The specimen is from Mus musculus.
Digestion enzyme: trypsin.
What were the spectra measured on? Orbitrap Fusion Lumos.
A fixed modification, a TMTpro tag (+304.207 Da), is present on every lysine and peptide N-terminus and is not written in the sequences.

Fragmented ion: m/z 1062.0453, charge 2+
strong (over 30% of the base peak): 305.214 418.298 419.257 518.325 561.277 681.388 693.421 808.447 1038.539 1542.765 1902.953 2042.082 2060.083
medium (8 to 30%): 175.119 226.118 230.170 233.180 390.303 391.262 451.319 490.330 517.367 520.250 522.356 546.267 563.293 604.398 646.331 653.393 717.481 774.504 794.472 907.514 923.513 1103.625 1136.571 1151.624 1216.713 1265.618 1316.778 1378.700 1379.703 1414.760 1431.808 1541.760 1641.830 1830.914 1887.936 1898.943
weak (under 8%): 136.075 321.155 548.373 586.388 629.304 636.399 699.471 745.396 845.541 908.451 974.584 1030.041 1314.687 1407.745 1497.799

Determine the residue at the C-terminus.
R (arginine).

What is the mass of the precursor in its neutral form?
Evaluating 2 × (m/z − 1.00728) gives 2122.076 Da.

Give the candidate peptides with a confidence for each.
NVYLEDIYVM[+15.9949]PQYR (99%)

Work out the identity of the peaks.
419.257 b1, 305.214 intact tag, 1038.539 b6, 681.388 b3, 518.325 b2, 563.293 y4, 490.330 a2, 546.267 y4-17, 175.119 y1, 794.472 b4, 646.331 y5-64, 1151.624 b7, 1136.571 y9-64, 1541.760 y12-64, 923.513 b5, 653.393 a3, 1378.700 y11-64, 1265.618 y10-64, 391.262 a1, 1314.687 b8, 1030.041 p-64^2, 321.155 y2-17, 745.396 y6-64, 136.075 immonium Y

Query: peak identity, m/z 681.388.
The ion b3 accounts for m/z 681.388: the first 3 residues (NVY), charge 1+.

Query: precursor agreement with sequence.
Calculated m/z 1062.0438 implies an error of +1.4 ppm.

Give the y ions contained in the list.
y1 and y4.

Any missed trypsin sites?
No.